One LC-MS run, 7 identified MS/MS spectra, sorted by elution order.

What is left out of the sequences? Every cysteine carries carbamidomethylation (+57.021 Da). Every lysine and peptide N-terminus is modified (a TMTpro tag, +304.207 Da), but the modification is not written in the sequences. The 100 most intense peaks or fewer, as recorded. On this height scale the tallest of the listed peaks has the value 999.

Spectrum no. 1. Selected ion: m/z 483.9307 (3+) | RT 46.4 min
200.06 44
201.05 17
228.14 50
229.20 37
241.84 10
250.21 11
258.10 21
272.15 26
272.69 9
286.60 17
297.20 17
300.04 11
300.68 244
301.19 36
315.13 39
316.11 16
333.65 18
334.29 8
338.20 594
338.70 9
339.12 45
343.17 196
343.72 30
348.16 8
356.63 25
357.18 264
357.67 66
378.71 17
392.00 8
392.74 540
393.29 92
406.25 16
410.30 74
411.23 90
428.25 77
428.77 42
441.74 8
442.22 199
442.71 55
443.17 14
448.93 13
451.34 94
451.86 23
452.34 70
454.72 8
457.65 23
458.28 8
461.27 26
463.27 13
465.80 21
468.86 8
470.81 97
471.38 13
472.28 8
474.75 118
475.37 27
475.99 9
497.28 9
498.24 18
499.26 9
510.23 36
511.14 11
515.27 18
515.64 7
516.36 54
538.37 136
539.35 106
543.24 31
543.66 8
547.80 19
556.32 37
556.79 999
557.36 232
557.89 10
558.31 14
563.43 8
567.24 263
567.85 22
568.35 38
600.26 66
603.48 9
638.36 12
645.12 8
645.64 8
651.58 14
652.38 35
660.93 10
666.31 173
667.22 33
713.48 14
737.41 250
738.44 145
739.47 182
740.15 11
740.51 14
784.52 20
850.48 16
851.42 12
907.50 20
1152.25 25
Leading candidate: THGIAVGGDYR, near certain, 99%
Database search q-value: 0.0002
Organism: Streptomyces formicae
Residues the ladder does not order: T1-H2, G8-D9, Y10-R11
Matched peaks: 272.15 b2(2+), 300.68 b3(2+), 338.20 y2, 343.17 y10-H2O(3+) or y10-NH3(3+), 357.18 b4(2+), 392.74 b5(2+), 442.22 b6(2+), 470.81 b7(2+), 510.23 y4, 511.14 y4 13C, 543.24 b2, 556.79 b9(2+), 567.24 y5, 600.26 b3, 666.31 y6, 667.22 y6 13C, 737.41 y7, 738.44 y7 13C, 784.52 b5

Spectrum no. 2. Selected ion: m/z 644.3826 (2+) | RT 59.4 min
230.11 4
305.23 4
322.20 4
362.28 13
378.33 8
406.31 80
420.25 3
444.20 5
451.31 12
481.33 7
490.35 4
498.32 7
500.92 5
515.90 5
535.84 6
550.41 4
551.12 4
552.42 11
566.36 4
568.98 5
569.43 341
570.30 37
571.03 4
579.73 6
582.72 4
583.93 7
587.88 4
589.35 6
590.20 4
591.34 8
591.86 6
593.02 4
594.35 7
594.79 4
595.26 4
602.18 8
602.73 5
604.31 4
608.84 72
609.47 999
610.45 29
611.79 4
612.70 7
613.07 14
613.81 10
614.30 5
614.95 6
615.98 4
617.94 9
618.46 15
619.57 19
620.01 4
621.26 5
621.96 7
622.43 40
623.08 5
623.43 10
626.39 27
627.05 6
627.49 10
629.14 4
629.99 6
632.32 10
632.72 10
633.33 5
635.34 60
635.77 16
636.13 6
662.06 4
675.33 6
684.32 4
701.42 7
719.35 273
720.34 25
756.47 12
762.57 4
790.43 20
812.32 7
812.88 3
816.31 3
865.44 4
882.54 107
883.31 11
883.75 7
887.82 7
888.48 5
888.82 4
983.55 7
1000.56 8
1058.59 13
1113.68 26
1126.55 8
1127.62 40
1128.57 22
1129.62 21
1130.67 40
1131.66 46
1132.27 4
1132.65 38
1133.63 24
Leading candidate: TPTDAPILR, very likely, 95%
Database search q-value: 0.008
Organism: Streptomyces formicae
Residues the ladder does not order: P2-D4, P6-L8
Matched peaks: 406.31 b1, 569.43 y5, 570.30 y5 13C, 635.34 parent-H2O(2+), 719.35 b4, 720.34 b4 13C, 790.43 b5, 882.54 y8, 1113.68 b8

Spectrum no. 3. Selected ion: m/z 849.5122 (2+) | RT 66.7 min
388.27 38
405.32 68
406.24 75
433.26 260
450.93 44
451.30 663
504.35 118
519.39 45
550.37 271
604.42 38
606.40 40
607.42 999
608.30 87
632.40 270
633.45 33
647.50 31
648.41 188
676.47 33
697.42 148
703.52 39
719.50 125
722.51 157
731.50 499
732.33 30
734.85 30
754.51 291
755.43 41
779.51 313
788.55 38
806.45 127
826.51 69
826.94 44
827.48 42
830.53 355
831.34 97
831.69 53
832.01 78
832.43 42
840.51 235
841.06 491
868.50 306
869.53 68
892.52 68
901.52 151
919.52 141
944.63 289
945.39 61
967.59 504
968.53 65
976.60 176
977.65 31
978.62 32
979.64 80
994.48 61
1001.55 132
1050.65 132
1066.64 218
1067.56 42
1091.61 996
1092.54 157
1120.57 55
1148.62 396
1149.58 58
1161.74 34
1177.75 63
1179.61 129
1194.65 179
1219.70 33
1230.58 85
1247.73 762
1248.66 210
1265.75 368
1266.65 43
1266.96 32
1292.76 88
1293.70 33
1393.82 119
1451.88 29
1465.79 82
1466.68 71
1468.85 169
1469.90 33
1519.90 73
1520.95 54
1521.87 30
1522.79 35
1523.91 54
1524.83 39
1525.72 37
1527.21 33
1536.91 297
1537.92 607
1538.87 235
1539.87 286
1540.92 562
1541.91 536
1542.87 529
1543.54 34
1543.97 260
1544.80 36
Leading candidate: QAQVVNGFVK, near certain, 99%
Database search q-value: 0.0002
Organism: Streptomyces formicae
Residues the ladder does not order: none
Matched peaks: 405.32 a1, 433.26 b1, 451.30 y1, 504.35 b2, 550.37 y2, 604.42 a3, 632.40 b3, 697.42 y3, 703.52 a4, 731.50 b4, 732.33 b4 13C, 754.51 y4, 755.43 y4 13C, 830.53 b5, 831.34 b5 13C, 840.51 parent-H2O(2+), 868.50 y5, 869.53 y5 13C, 944.63 b6, 967.59 y6, 968.53 y6 13C, 1001.55 b7, 1066.64 y7, 1067.56 y7 13C, 1148.62 b8, 1149.58 b8 13C, 1177.75 y8-NH3, 1194.65 y8, 1219.70 a9, 1247.73 b9, 1248.66 b9 13C, 1265.75 y9, 1266.65 y9 13C

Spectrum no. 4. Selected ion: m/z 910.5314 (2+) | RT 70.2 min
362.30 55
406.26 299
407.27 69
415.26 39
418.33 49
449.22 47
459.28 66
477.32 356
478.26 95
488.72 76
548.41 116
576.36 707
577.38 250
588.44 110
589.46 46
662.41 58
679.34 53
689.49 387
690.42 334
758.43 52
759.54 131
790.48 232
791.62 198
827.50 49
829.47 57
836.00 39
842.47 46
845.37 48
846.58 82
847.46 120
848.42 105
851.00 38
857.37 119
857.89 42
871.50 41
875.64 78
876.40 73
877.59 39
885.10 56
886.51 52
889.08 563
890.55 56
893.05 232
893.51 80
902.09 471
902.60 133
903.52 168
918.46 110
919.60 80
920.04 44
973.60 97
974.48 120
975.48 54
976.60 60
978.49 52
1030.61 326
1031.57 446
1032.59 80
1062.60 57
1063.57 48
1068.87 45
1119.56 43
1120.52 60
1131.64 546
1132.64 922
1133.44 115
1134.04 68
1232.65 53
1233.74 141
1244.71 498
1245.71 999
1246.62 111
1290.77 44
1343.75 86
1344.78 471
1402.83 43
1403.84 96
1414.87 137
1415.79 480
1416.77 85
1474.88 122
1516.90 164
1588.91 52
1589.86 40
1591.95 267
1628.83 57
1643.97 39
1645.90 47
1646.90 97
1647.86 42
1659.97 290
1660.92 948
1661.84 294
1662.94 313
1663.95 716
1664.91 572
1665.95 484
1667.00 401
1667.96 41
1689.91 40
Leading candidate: TAVITGAGSGIGLATAR, near certain, 99%
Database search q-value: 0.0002
Residues the ladder does not order: G8-S9, G12-L13, A14-A16
Matched peaks: 406.26 b1, 407.27 b1 13C, 418.33 y4, 449.22 a2, 459.28 b2-H2O, 477.32 b2, 478.26 b2 13C, 548.41 a3, 576.36 b3, 577.38 b3 13C, 588.44 y6, 589.46 y6 13C, 689.49 b4, 758.43 y8, 790.48 b5, 827.50 y9-H2O, 829.47 b6-H2O, 847.46 b6, 890.55 a7, 902.60 y10, 918.46 b7, 919.60 b7 13C, 973.60 y11, 1030.61 y12, 1062.60 b9, 1063.57 b9 13C, 1119.56 b10, 1131.64 y13, 1232.65 b11, 1244.71 y14, 1343.75 y15, 1402.83 b13, 1414.87 y16, 1645.90 b16

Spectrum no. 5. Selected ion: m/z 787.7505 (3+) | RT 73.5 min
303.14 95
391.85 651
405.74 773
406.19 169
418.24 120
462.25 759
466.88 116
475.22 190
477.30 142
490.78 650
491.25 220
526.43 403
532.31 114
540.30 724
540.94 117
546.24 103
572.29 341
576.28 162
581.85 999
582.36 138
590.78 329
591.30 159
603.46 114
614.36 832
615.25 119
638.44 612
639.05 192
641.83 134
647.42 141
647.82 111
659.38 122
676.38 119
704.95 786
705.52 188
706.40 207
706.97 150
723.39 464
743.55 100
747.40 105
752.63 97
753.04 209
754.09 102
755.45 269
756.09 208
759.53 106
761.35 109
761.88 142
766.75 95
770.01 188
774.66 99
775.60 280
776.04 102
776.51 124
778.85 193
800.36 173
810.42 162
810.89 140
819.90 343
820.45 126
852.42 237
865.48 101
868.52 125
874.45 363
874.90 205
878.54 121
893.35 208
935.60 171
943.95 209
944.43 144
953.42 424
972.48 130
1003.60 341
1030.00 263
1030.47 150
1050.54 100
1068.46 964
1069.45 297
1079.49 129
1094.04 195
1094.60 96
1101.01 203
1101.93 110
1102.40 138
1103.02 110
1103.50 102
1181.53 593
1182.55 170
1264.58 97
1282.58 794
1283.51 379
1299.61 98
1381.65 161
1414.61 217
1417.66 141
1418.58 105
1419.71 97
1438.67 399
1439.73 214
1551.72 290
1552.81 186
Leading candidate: ATHPVIGVTLDTEFTGDGAR, near certain, 99%
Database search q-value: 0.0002
Organism: Streptomyces formicae
Residues the ladder does not order: A1-T2, P4-V5, G18-A19
Matched peaks: 303.14 y3, 405.74 b5(2+), 418.24 y4, 462.25 b6(2+), 475.22 y5, 477.30 b2, 490.78 b7(2+), 540.30 b8(2+), 576.28 y6, 590.78 b9(2+) or y11(2+), 614.36 b3, 615.25 b3 13C, 638.44 b10-H2O(2+), 641.83 y12(2+), 647.42 b10(2+), 704.95 b11(2+), 723.39 y7, 755.45 b12(2+), 810.42 b5, 810.89 b13-H2O(2+), 819.90 b13(2+), 852.42 y8, 874.45 y17(2+), 943.95 b15(2+), 953.42 y9, 972.48 b16(2+), 1030.00 b17(2+), 1068.46 y10, 1069.45 y10 13C, 1094.04 b19(2+), 1181.53 y11, 1182.55 y11 13C, 1282.58 y12, 1283.51 y12 13C, 1381.65 y13, 1438.67 y14, 1439.73 y14 13C, 1551.72 y15, 1552.81 y15 13C

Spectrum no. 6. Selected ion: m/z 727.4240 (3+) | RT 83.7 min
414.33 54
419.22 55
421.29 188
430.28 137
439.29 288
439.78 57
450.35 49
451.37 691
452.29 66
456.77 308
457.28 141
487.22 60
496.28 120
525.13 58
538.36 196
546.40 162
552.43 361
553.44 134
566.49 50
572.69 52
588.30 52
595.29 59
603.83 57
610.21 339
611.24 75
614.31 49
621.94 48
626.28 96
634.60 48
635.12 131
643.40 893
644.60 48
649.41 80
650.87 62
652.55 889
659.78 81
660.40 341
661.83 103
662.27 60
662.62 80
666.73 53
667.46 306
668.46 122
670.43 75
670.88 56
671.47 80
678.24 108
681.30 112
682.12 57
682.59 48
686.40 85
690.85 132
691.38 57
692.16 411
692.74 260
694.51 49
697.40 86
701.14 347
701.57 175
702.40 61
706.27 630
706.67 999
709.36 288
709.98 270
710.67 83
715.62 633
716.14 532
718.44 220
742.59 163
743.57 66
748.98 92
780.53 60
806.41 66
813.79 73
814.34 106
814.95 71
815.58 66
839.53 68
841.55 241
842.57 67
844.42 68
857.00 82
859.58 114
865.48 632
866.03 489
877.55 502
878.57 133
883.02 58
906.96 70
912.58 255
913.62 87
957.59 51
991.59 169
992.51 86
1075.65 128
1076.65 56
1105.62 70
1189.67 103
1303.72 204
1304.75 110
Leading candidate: AGLPVVAYNNPLDTK, near certain, 99%
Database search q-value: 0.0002
Organism: Streptomyces formicae
Residues the ladder does not order: A1-L3
Matched peaks: 439.29 y5(2+), 451.37 y1, 452.29 y1 13C, 456.77 b7(2+), 496.28 y6(2+), 538.36 b8(2+), 546.40 b3, 552.43 y2, 635.12 y8(2+), 643.40 b4, 644.60 b4 13C, 649.41 y3-H2O, 652.55 b10(2+), 667.46 y3, 668.46 y3 13C, 670.43 y9(2+), 692.16 b11-H2O(2+), 701.14 b11(2+), 742.59 b5, 743.57 b5 13C, 780.53 y4, 841.55 b6, 842.57 b6 13C, 865.48 b14(2+), 877.55 y5, 878.57 y5 13C, 912.58 b7, 913.62 b7 13C, 991.59 y6, 992.51 y6 13C, 1075.65 b8, 1076.65 b8 13C, 1105.62 y7, 1189.67 b9, 1303.72 b10, 1304.75 b10 13C

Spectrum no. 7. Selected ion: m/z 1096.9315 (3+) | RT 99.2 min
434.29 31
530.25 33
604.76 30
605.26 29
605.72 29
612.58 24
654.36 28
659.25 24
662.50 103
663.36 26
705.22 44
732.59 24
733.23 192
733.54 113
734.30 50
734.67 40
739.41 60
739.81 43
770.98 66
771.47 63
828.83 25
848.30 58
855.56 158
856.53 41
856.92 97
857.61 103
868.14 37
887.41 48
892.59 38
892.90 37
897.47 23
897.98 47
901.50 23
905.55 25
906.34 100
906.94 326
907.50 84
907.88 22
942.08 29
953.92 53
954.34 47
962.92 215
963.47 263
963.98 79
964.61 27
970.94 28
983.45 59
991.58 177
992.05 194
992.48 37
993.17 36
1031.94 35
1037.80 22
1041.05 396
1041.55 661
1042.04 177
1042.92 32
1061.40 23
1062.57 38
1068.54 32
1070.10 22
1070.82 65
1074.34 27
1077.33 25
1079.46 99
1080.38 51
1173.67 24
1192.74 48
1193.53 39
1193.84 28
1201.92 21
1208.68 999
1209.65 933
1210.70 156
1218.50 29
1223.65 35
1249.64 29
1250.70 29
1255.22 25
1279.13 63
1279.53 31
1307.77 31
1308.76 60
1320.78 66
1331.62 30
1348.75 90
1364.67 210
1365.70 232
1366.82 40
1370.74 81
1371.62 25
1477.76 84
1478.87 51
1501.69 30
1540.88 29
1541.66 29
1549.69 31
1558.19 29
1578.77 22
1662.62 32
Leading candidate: EVEAPGPPAAFGIDGVIGVPQGAPVELEIR, near certain, 99%
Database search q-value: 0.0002
Organism: Streptomyces formicae
Residues the ladder does not order: V2-E3, P5-G6, P7-A10, G12-I13, D14-G15, P20-Q21, G22-A23, P24-V25, L27-R30
Matched peaks: 434.29 b1, 530.25 y4, 659.25 y5, 662.50 b3, 663.36 b3 13C, 733.23 b4, 855.56 y7, 856.53 y7 13C, 856.92 b15(2+), 887.41 b6, 906.94 b16(2+), 963.47 b17(2+), 983.45 y9, 991.58 b18(2+), 1041.55 b19(2+), 1201.92 y24(2+), 1208.68 y11, 1209.65 y11 13C, 1223.65 b10, 1307.77 y12, 1364.67 y13, 1370.74 b11, 1371.62 b11 13C, 1477.76 y14, 1478.87 y14 13C, 1540.88 b13

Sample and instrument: The sample under study is from Streptomyces formicae. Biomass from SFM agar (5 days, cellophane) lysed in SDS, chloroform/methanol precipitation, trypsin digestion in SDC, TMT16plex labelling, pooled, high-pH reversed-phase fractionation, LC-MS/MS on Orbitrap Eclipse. Sample conditions: material: whole-cell biomass; medium: SFM agar; time: 5 days growth. Proteins were proteolysed with trypsin. Spectra from Orbitrap Eclipse, fragmentation method CID. Fragments were measured at unit resolution, so match them within 0.5 m/z.